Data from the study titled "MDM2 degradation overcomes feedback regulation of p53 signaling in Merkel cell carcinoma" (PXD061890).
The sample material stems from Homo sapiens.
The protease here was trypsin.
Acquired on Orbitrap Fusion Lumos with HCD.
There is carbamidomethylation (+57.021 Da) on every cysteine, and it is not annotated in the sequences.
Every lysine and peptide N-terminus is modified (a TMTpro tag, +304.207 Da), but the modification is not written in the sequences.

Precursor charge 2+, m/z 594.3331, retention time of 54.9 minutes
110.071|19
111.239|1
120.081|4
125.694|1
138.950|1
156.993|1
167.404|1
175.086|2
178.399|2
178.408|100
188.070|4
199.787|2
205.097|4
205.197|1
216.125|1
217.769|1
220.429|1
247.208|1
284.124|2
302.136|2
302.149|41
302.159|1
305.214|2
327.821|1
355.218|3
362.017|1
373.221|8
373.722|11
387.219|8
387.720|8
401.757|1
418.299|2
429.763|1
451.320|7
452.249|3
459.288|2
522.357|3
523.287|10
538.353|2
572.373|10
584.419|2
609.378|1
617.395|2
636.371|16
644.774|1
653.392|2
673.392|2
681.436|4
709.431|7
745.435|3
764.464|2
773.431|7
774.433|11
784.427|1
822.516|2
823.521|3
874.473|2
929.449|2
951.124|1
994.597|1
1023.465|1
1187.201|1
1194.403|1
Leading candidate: M(ox)ALHLPW, probability 99%
Modifications: oxidation on M1; Formula: C50[13C]7H87N11[15N]2O12S; Calculated monoisotopic mass: 1186.6493 Da; Mass error: +1.9 ppm; Explained intensity: 38%; Source protein: CUB domain-containing protein 1 (CDCP1, Q9H5V8); Protein positions: 194-200; Protein's organism: Homo sapiens; Neutral mass: 1186.652 Da
Peak annotations: y(1) (205.097), y(2) (302.149), b(1) (452.249), b(2) (523.287), b(3) (636.371), b(4) (773.431), b(4)++ (387.219), b(2)-CH4SO (459.288), b(3)-CH4SO (572.373), b(4)-CH4SO (709.431), b(5)-CH4SO (822.516), a(4) (745.435), immonium H (110.071), whole tag (305.214)